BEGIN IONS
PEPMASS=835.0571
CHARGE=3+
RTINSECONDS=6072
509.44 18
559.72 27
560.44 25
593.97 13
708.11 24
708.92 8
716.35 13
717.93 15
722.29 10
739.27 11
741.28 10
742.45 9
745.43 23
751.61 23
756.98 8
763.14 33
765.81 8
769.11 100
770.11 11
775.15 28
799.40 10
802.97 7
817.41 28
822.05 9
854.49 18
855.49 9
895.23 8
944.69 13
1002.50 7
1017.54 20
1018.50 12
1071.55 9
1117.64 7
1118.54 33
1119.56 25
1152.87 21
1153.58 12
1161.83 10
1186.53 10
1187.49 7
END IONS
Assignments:
1002.50	y9
741.28	b4
854.49	b5 +L
1017.54	b6 +Y
1118.54	b7 +T
708.11	b10++ +PQA
751.61	b11++ +S
895.23	b14++ +SAE
944.69	b15++ +V
1161.83	b19++
855.49	b5 13C
1018.50	b6 13C
1119.56	b7 13C
Match: [TMTpro]-SEGYLYTPQASSAEVEM[Oxidation]SAY 90%
PTMs: a TMTpro tag on the N-terminus and oxidation on M17 | Elemental formula: C103[13C]7H164N22[15N]2O40S | Monoisotopic mass: 2502.1433 Da | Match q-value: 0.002 | Peptide ends: one end was not made by the enzyme | Residues whose order the peaks leave open: S1-Y4, P8-A10, S12-E14, E16-A19

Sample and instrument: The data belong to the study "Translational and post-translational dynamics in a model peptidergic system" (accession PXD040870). Material from Rattus norvegicus was analysed. Cleavage enzyme: trypsin. Recorded with CID fragmentation (instrument: Orbitrap Fusion Lumos). Fragment masses are of low resolution, good to about 0.5 m/z.